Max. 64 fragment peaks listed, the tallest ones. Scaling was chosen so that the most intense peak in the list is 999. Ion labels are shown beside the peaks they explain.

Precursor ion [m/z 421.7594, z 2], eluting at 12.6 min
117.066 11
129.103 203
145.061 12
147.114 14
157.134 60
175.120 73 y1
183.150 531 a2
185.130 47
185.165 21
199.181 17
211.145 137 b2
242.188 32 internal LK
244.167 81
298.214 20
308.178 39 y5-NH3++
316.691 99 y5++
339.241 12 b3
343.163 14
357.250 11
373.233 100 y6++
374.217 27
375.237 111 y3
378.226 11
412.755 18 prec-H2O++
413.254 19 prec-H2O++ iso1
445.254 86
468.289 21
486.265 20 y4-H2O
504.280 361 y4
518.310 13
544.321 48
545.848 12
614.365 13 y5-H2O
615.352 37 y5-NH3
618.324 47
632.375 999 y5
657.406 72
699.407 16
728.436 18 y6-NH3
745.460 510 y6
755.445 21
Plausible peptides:
1. PLKESIR (prob. 0.99)
Modified residues: none
Calculated mass: 841.5022 Da
Error: +2.5 ppm
Bond coverage: 5 of 6
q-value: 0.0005
Precursor neutral mass: 841.504 Da
Residues the ladder does not order: S5-I6

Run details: The sample derives from Acididesulfobacillus acetoxydans. The proteins had been digested by trypsin. Instrument = Orbitrap Exploris 480; fragmentation = HCD.